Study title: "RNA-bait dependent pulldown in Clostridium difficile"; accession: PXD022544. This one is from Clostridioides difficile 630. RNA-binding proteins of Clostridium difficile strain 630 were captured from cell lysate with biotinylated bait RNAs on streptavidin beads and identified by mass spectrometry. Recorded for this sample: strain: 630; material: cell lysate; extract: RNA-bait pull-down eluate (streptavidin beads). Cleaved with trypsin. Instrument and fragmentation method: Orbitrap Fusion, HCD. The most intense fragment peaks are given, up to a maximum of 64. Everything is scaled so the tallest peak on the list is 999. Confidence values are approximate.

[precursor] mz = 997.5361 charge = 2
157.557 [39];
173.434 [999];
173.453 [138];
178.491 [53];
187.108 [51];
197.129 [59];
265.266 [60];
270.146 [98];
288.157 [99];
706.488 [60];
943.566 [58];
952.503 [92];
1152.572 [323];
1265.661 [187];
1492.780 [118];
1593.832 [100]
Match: SVTITNLIAEDLSNKGYR 90%
Formula: C86H144N24O30
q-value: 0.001
From protein: Nucleotide-binding protein CD630_34000 (CD630_34000, Q180P8)
Taxon: Clostridioides difficile
Residues whose order the peaks leave open: S1-V2, N6-L7, A9-E10, D11-R18
Peak labels:
y8: 952.503
y10: 1152.572
y11: 1265.661
y13: 1492.780
y14: 1593.832
b2: 187.108
b3: 288.157
b3-H2O: 270.146